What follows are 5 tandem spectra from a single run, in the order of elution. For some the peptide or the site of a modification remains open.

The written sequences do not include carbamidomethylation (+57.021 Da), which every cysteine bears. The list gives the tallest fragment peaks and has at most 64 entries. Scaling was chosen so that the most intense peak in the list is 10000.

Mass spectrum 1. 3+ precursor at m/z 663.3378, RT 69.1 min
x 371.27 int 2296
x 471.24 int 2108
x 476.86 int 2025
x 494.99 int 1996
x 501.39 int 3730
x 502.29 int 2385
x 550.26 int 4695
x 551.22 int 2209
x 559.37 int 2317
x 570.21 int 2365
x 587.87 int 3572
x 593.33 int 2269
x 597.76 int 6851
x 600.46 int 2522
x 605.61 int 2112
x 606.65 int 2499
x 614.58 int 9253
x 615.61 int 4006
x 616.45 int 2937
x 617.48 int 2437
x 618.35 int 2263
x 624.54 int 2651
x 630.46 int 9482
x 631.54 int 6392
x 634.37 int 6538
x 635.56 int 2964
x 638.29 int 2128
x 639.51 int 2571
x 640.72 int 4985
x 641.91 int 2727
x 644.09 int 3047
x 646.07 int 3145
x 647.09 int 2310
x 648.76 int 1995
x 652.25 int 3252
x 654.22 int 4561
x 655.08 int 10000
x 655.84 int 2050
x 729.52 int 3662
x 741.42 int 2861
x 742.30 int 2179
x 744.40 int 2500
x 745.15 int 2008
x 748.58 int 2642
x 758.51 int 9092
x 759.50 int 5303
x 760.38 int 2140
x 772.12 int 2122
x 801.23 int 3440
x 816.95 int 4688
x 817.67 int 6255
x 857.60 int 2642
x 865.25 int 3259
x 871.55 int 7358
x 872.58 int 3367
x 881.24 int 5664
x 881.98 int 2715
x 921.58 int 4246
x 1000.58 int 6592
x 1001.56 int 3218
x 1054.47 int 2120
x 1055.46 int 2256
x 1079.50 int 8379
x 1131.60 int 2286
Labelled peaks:
- 501.39: y4
- 630.46: y5
- 758.51: y6
- 871.55: y7
- 1000.58: y8
- 1131.60: y9
- 816.95: y13^2
- 881.24: y14^2
- 587.87: y14^3
- 471.24: b4
- 857.60: b7
- 494.99: b8^2
- 559.37: b9^2
- 744.40: b12^2
- 801.23: b13^2
- 865.25: b14^2
- 921.58: b15^2
- 371.27: y3-NH3
- 741.42: y6-NH3
- 872.58: y7 isotope
- 1001.56: y8 isotope
ID: [Formyl]-AQKDEEKMEIQEIQLK
Match probability: 0.80

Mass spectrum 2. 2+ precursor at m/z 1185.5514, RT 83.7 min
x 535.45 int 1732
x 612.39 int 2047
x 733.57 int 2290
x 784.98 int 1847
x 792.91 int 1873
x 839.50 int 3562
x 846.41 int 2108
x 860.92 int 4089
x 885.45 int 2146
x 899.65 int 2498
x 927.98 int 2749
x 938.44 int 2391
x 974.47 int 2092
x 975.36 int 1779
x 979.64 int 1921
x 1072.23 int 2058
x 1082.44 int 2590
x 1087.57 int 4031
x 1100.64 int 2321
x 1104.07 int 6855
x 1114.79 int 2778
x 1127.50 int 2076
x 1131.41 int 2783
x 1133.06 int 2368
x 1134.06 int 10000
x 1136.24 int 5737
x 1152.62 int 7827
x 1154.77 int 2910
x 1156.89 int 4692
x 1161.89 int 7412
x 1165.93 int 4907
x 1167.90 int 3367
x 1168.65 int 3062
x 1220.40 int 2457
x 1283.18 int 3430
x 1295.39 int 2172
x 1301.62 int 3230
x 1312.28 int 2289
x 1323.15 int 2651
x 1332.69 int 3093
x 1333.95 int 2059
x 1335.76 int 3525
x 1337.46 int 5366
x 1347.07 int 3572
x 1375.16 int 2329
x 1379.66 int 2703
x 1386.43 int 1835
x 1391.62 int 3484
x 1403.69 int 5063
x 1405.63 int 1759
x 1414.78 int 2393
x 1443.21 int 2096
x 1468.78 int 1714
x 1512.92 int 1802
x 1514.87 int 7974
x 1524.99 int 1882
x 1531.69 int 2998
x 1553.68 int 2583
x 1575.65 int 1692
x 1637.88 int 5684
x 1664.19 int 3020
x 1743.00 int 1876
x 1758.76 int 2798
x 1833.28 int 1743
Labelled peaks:
- 733.57: y6
- 846.41: y7
- 1332.69: y11
- 1403.69: y12
- 1531.69: y13
- 1758.76: y15
- 1114.79: y19^2
- 612.39: b5
- 839.50: b7
- 1637.88: b14
ID: [Formyl]-NDLQLQVQAEQDNLNDAEER
Match probability: 0.40

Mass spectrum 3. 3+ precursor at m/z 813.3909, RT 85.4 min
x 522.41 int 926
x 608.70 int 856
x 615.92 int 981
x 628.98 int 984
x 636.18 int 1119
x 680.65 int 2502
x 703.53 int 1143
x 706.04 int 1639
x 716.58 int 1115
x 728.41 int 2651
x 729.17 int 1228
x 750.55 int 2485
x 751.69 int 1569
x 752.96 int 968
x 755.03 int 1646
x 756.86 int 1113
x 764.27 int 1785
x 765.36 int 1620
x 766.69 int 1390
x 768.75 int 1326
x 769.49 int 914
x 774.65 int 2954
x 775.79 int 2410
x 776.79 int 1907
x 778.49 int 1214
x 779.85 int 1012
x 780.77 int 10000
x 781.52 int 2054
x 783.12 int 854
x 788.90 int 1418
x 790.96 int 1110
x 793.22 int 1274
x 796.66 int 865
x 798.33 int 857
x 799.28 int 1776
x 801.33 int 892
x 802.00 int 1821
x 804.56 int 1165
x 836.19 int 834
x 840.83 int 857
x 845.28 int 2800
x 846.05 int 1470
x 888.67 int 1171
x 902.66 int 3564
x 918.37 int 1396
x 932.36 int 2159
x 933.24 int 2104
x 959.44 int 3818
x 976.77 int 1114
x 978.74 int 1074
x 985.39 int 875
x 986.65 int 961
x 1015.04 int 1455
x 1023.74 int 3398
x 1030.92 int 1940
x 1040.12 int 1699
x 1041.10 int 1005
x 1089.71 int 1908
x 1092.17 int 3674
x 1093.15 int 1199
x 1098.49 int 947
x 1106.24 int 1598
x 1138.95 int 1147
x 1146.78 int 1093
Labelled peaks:
- 888.67: y8
- 615.92: y11^2
- 680.65: y12^2
- 780.77: y14^2
- 902.66: y16^2
- 959.44: y17^2
- 1023.74: y18^2
- 1092.17: y19^2
- 1040.12: b18^2
- 1089.71: b19^2
- 1146.78: b20^2
- 932.36: b16^2 or b8-H2O
ID: [Formyl]-VQHELDEAEERADIAESQVNK
Match probability: 0.80

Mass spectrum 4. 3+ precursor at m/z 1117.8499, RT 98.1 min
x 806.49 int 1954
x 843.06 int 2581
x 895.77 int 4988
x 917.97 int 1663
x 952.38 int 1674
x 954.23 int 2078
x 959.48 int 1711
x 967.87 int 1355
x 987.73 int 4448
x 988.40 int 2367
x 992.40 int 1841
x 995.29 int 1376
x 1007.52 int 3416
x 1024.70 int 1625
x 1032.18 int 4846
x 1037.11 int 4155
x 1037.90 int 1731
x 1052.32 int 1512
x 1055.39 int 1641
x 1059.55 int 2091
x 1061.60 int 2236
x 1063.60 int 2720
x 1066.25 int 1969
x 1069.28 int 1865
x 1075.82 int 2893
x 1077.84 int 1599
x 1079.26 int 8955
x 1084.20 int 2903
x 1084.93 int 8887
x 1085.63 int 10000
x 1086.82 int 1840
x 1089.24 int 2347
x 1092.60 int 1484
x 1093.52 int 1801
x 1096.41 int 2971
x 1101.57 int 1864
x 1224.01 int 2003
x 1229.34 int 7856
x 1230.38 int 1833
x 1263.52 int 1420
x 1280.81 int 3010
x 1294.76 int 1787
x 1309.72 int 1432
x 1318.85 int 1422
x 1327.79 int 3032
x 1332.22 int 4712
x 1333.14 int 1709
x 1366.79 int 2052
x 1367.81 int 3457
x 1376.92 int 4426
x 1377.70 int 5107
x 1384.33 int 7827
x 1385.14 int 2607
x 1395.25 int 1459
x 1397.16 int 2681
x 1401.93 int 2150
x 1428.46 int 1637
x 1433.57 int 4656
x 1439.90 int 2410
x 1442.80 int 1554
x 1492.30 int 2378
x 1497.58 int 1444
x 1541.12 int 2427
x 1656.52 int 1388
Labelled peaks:
- 895.77: y16^2
- 952.38: y17^2
- 987.73: y18^2
- 1229.34: y23^2
- 1376.92: y25^2
- 1433.57: y26^2
- 1497.58: y27^2
- 1541.12: y28^2
- 1066.25: b10
- 1024.70: b20^2
- 1492.30: y28-H3PO4^2
- 1397.16: b27-H3PO4^2
- 1085.63: parent-H3PO4^3
ID: AAQSQLS[Phospho]QGDLVVAIDGVNTDTM[Oxidation]THLEAQN[Deamidated]K
Match probability: 0.45
Other contenders: AAQSQLS[Phospho]QGDLVVAIDGVN[Deamidated]TDTM[Oxidation]THLEAQNK 0.30; AAQSQLS[Phospho]QGDLVVAIDGVNTDTM[Oxidation]THLEAQ[Deamidated]NK 0.10

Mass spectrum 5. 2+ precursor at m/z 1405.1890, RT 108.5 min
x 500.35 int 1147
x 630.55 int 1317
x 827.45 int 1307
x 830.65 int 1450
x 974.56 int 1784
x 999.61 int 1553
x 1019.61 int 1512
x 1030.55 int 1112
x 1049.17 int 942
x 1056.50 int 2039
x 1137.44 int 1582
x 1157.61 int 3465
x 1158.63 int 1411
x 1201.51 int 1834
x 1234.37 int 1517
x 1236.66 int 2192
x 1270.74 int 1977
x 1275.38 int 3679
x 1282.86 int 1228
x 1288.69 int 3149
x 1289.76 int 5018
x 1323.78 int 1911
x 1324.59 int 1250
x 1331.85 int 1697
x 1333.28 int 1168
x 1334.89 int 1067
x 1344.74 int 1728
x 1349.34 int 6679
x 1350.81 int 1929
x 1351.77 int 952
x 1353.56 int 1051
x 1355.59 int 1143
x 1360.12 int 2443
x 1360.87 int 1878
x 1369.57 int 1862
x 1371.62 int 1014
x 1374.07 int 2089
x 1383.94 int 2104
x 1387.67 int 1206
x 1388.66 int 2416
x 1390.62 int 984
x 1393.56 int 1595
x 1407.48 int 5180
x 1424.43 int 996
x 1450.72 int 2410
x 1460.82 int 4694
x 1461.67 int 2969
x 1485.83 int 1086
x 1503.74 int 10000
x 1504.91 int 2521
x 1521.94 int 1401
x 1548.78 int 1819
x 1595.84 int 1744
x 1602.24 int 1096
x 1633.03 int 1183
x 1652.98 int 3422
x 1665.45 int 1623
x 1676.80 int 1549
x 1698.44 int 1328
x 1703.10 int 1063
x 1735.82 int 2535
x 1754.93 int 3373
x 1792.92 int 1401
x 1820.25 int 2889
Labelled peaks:
- 999.61: y10
- 1056.50: y11
- 1157.61: y12
- 1288.69: y13
- 1460.82: y15
- 1703.10: y17
- 1334.89: y25^2
- 630.55: b5
- 1236.66: b10
- 1450.72: b12
- 1521.94: b13
- 1652.98: b14
- 1270.74: y13-H2O
- 974.56: b8-H2O
- 1331.85: b11-H2O
- 1503.74: b13-H2O
- 1735.82: b15-H2O
- 1792.92: b16-H2O
- 827.45: y8 or b7-H2O
- 1158.63: y12 isotope
- 1461.67: y15 isotope
- 1504.91: b13-H2O isotope
ID: [Formyl]-IVEFLQSFDEITAMTGDGVNDAPALK
Match probability: 0.35

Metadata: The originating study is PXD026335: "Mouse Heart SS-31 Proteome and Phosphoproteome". The material is from Mus musculus. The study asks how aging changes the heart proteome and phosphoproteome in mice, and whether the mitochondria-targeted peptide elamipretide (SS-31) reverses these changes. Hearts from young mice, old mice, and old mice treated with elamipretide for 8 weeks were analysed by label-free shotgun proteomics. Conditions of this sample: material: heart; extract: phosphopeptide enrichment (Fe-IMAC); method: LTQ Orbitrap Velos, CID ion trap MS/MS. Enzymatic digestion was performed using trypsin. Peptides were fragmented with CID. Fragments were measured at unit resolution, so match them within 0.5 m/z.